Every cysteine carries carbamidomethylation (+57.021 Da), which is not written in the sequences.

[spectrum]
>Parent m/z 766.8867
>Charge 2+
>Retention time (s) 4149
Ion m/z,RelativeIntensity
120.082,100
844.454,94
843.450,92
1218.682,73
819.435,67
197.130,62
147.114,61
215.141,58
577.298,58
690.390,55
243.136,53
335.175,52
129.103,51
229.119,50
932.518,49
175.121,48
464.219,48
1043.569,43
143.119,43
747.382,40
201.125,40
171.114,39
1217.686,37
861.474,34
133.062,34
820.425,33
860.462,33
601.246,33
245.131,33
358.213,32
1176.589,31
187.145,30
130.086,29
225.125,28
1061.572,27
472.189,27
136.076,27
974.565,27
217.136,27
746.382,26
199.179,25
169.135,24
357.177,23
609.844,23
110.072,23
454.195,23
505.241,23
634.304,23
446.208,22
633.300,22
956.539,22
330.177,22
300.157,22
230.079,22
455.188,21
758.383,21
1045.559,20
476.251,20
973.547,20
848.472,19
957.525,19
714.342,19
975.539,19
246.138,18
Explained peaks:
  129.103 y1-H2O
  130.086 y1-NH3
  147.114 y1
  215.141 a2
  225.125 b2-H2O
  243.136 b2
  300.157 int(IEG)
  335.175 y3
  357.177 b3
  446.208 y4-H2O
  454.195 b4-H2O
  464.219 y4
  577.298 y5
  601.246 b5
  690.390 y6
  714.342 b6
  819.435 y7
  932.518 y8
  1061.572 y9
  1176.589 y10
Assignment: (fo)-TLNDELEIIEGMK, medium
Observed mass: 1531.759 Da

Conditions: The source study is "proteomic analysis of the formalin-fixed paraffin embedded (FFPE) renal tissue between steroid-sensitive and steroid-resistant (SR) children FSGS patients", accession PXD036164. Sample origin: Homo sapiens. Conditions of this sample: material: kidney biopsy, formalin-fixed paraffin-embedded; clinical group: focal segmental glomerulosclerosis (children). Digestion enzyme: trypsin. Acquisition details: instrument Q Exactive HF, fragmentation HCD.